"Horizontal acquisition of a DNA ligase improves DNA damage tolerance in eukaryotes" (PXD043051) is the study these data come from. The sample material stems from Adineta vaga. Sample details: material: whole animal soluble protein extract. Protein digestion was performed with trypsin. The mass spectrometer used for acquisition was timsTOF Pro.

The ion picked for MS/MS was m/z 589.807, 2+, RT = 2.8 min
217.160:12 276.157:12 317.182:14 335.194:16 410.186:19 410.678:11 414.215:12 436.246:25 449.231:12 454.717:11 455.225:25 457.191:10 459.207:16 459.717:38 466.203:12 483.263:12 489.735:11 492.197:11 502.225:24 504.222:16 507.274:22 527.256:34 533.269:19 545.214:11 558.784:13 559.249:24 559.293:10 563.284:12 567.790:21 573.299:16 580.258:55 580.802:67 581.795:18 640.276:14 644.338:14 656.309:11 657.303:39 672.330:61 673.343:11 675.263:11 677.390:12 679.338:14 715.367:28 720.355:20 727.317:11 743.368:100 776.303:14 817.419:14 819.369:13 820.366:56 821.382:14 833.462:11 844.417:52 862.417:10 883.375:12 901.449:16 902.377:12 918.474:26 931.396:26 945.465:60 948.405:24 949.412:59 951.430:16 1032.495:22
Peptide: SRQ(deam)EGIATTSK (95%)
Modified residues: deamidation on Q3
Formula: C47H83N15O20
Monoisotopic mass: 1177.5939 Da
Share of listed intensity explained: 38%
Cleavages seen: 7 of 10
Neutral mass: 1177.599 Da
Stretches of unproven order: S1-E4
Peak annotations: 317.182 (y3-H2O), 335.194 (y3), 436.246 (y4), 459.717 (y9-NH3^2), 502.225 (b4), 507.274 (y5), 559.249 (b5), 580.802 (p-H2O^2), 644.338 (a6), 672.330 (b6), 677.390 (y7), 743.368 (b7), 844.417 (b8), 945.465 (b9), 1032.495 (b10)